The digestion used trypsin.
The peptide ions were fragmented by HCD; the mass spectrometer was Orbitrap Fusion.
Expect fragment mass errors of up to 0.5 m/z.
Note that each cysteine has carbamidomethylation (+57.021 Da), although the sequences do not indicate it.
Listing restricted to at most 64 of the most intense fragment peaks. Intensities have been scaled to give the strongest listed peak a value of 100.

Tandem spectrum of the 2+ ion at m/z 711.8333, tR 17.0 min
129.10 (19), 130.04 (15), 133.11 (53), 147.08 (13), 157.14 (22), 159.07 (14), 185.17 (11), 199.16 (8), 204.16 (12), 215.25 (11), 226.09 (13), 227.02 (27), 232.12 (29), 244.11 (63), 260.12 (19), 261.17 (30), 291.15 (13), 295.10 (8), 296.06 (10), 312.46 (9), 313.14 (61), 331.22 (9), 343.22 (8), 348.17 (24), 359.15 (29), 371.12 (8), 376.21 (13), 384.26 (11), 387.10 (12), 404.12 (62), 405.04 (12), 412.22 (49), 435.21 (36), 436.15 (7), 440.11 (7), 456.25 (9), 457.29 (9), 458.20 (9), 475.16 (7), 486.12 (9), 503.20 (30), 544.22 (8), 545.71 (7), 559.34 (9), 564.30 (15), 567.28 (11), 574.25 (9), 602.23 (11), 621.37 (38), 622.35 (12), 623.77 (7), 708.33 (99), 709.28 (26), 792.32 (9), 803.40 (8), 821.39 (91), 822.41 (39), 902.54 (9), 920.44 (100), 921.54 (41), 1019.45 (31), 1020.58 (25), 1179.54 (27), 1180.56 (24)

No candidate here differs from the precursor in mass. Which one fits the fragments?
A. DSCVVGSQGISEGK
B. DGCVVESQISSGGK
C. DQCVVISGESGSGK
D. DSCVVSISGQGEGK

(C)

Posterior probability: 99%
Peaks accounted for:
- 129.10: y1-18
- 147.08: y1
- 204.16: y2
- 226.09: b2-18
- 227.02: b2-17
- 244.11: b2
- 291.15: y3
- 331.22: y4-17
- 348.17: y4
- 376.21: a3
- 387.10: b3-17
- 404.12: b3
- 405.04: b3 isotope
- 435.21: y5
- 436.15: y5 isotope
- 475.16: a4
- 486.12: b4-17
- 503.20: b4
- 564.30: y6
- 574.25: a5
- 602.23: b5
- 621.37: y7
- 622.35: y7 isotope
- 708.33: y8
- 709.28: y8 isotope
- 803.40: y9-18
- 821.39: y9
- 822.41: y9 isotope
- 920.44: y10
- 921.54: y10 isotope
- 1019.45: y11
- 1020.58: y11 isotope
- 1179.54: y12
- 1180.56: y12 isotope